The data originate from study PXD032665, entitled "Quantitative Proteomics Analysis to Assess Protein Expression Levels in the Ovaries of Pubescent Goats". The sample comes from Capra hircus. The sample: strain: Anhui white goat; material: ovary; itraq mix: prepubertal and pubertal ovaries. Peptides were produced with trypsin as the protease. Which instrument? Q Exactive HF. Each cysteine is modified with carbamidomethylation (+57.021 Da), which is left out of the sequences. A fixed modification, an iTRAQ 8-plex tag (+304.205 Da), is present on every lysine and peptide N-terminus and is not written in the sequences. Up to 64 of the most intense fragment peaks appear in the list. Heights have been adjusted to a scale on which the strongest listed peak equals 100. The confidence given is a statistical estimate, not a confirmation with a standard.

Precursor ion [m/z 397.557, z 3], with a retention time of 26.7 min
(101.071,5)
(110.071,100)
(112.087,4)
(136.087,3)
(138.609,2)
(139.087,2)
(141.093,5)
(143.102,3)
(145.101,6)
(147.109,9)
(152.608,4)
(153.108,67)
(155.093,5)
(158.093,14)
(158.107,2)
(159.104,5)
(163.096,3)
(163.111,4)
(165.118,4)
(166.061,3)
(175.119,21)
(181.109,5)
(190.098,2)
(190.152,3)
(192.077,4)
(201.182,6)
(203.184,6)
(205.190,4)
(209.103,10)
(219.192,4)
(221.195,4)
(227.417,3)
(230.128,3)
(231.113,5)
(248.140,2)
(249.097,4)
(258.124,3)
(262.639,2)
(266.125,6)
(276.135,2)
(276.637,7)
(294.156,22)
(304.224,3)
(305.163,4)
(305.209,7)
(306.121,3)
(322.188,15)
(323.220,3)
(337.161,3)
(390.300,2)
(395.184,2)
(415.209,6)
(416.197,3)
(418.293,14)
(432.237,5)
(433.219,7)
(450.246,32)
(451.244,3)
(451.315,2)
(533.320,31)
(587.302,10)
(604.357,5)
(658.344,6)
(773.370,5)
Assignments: 175.12 [y1]; 322.19 [y2]; 450.25 [y3]; 587.30 [y4]; 294.16 [y4^2]; 658.34 [y5]; 773.37 [y6]; 418.29 [b1]; 533.32 [b2]; 604.36 [b3]; 158.09 [y1-NH3]; 305.16 [y2-NH3]; 432.24 [y3-H2O]; 433.22 [y3-NH3]; 390.30 [a1]; 181.11 [int. AH-CO]; 209.10 [int. AH]; 248.14 [int. QF-CO]; 266.13 [int. HQ]; 276.14 [int. QF]; 337.16 [int. AHQ]; 101.07 [imm(Q)]; 110.07 [imm(H)]; 112.09 [imm(R-NH3)]
Peptide call: IDAHQFR - confident
Formula: C46[13C]7H83N16[15N]O14
Measured neutral mass: 1189.649 Da
Stretches of unproven order: none